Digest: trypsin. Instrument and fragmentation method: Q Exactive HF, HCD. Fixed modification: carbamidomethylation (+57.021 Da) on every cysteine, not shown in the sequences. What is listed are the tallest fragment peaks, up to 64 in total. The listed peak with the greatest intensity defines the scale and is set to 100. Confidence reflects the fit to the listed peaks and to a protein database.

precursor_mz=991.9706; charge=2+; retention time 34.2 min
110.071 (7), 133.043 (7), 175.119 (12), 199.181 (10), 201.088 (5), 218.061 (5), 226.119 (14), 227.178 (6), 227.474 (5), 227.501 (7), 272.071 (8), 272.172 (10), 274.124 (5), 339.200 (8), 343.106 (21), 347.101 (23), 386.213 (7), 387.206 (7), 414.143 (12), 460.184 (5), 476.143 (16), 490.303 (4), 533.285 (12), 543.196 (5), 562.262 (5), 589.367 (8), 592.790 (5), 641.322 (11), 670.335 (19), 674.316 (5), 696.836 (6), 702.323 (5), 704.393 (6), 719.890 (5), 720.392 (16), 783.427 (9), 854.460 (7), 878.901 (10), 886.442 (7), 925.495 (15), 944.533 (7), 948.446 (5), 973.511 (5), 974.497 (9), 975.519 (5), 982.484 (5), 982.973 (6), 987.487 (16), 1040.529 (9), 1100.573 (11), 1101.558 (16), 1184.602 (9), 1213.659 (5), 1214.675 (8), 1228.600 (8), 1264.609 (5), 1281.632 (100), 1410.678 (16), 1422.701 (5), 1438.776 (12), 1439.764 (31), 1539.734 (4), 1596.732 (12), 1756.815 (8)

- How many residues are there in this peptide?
  The peptide is 18 residues long.

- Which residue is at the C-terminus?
  Arginine, written R.

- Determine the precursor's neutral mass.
  Neutral mass: 1981.927 Da; formula: (m/z − 1.00728) × 2.

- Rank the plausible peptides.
  LLCGEEPGSDAALHFNPR - secure

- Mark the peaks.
  y12 1281.632 | int(CGE) 347.101 | y5 670.335 | int(CGEE) 476.143 | y13 1410.678 | y8 925.495 | y15 1596.732 | y1 175.119 | y4 533.285 | y12++ 641.322 | y16++ 878.901 | y2 272.172 | a2 199.181 | y11 1184.602 | y9 1040.529 | y6 783.427 | b3 387.206 | y3 386.213 | y7 854.460 | immonium C(cam) 133.043 | immonium H 110.071 | y13-H2O++ 696.836 | b2 227.178 | p-H2O++ 982.973 | int(CG) 218.061 | int(LC) 274.124 | a6 674.316 | y12-NH3 1264.609 | b6 702.323 | int(LCGE) 460.184 | y11++ 592.790 | y14 1539.734

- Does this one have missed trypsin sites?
  No site was missed.